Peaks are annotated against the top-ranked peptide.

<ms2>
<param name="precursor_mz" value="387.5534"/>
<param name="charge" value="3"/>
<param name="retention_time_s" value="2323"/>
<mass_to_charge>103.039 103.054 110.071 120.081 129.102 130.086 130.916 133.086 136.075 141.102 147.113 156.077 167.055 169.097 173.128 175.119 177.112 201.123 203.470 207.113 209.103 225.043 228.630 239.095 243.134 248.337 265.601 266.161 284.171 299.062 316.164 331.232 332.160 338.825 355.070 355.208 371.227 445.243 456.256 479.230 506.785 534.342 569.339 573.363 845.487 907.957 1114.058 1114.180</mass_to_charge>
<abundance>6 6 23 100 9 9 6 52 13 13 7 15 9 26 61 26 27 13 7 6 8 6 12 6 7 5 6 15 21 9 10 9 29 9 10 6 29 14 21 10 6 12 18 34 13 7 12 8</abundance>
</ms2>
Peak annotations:
110.071 immonium H
120.081 immonium F
129.102 y1-H2O
130.086 y1-NH3
136.075 immonium Y
147.113 y1
228.630 y4 2+
266.161 y2-H2O
284.171 y2
316.164 b3
332.160 internal PAY
355.208 y3
445.243 internal PAYL
456.256 y4
479.230 b4
569.339 y5
845.487 y7
Candidate: FPAYLLTAHK
Confidence: 0.99
Mods: none | Precursor mass error: -0.5 ppm | Intensity explained: 42% | Backbone bonds with an ion: 7 of 9 | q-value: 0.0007 | Protein: 2-heptyl-1-hydroxyquinolin-4(1H)-one methyltransferase (Rv3699, O69667) | Location: 222-231

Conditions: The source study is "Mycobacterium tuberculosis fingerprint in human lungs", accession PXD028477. Species in the dataset: Homo sapiens and Mycobacterium tuberculosis H37Rv. Sample conditions: material: exhaled breath condensate; extract: total protein, trypsin digest. Proteolysis: trypsin. Instrument: Q Exactive HF-X.